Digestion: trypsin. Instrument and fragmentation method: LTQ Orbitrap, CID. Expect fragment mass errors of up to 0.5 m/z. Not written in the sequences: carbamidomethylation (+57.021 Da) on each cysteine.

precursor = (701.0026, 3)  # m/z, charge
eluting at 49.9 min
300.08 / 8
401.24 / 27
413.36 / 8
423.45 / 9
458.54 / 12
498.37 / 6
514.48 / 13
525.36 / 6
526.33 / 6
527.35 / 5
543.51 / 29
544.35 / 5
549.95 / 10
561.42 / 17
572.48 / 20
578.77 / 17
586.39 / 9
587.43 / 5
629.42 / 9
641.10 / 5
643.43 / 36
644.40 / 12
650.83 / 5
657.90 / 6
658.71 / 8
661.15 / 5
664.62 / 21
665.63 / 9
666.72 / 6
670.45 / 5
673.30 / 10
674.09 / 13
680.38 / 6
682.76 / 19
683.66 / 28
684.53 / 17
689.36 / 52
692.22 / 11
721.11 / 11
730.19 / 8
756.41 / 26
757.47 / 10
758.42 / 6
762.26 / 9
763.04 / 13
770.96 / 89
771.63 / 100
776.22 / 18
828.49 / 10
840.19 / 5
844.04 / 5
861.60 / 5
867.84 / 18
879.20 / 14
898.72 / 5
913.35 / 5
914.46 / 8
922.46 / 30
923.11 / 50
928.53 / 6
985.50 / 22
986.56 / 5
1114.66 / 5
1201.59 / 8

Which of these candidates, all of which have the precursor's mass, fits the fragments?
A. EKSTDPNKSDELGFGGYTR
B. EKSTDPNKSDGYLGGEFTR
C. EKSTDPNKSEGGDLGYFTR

C

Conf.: very strong
Fragment ions: 423.45: y3 | 514.48: y14³⁺ | 549.95: b10-H2O²⁺ | 561.42: b5 | 586.39: y4 | 643.43: y5 | 644.40: y5 13C | 673.30: b13²⁺ | 721.11: b14-H2O²⁺ | 730.19: b14²⁺ | 756.41: y6 | 757.47: y6 13C | 770.96: y14²⁺ | 828.49: y15²⁺ | 840.19: b16²⁺ | 879.20: y16²⁺ | 922.46: y17²⁺ | 928.53: y8 | 985.50: y9 | 1114.66: y10 | 1201.59: y11